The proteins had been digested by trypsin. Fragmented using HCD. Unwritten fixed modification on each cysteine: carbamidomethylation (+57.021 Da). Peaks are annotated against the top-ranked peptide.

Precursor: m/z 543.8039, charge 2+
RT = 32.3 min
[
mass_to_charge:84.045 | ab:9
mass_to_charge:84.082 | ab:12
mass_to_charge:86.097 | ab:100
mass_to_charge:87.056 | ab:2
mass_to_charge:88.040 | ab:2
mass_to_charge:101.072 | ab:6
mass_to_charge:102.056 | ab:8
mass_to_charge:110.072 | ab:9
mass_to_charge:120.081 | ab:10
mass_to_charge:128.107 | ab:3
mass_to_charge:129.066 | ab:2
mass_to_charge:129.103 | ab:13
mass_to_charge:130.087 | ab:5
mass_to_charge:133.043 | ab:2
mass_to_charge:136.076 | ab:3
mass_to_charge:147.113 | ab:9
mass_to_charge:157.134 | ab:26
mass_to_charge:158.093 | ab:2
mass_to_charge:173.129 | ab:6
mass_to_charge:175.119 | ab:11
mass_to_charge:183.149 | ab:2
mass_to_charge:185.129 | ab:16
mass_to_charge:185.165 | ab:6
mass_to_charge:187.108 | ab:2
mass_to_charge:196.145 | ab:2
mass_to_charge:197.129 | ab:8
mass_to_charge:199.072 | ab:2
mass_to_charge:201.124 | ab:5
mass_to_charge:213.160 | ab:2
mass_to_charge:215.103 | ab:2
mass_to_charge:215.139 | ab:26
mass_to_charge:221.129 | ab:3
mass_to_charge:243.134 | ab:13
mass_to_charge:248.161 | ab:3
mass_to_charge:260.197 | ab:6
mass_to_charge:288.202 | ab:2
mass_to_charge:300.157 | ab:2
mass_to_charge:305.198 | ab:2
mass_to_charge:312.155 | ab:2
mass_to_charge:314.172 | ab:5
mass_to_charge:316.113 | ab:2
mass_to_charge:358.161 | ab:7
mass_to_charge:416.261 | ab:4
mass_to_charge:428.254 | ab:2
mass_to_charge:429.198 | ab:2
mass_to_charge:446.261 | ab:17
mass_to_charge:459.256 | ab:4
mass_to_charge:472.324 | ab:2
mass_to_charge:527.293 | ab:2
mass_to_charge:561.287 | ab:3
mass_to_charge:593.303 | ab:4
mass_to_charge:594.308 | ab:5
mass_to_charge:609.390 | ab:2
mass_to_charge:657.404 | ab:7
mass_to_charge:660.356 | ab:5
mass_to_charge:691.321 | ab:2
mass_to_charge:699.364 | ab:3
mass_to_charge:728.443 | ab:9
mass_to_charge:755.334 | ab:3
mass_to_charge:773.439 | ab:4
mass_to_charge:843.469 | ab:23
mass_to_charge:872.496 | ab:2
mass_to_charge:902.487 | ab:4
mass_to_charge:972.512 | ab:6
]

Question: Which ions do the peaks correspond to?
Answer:
ion	m/z
imm(E-H2O)	84.05
imm(K-NH3)	84.08
imm(L/I)	86.10
imm(D)	88.04
imm(E)	102.06
y(1)-H2O	129.10
y(1)-NH3	130.09
y(1)	147.11
a(2)	157.13
b(2)	185.13
int. IV-CO	185.17
int. VD-CO	187.11
int. IV	213.16
int. VD	215.10
int. LE-CO	215.14
int. LE	243.13
y(2)	248.16
int. PTT	300.16
int. VDP	312.16
b(3)	314.17
y(4)-H2O	428.25
y(4)	446.26
y(5)	561.29
y(6)	660.36
y(7)	773.44
y(8)	902.49

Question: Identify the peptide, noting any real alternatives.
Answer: ALEIVDPTTK
Confidence: highly likely
Other candidates: LEDAIQQLR at M+1 (less likely)

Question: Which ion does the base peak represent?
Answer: m/z: 86.097 | Ion: imm(L/I) | Description: the immonium ion of leucine or isoleucine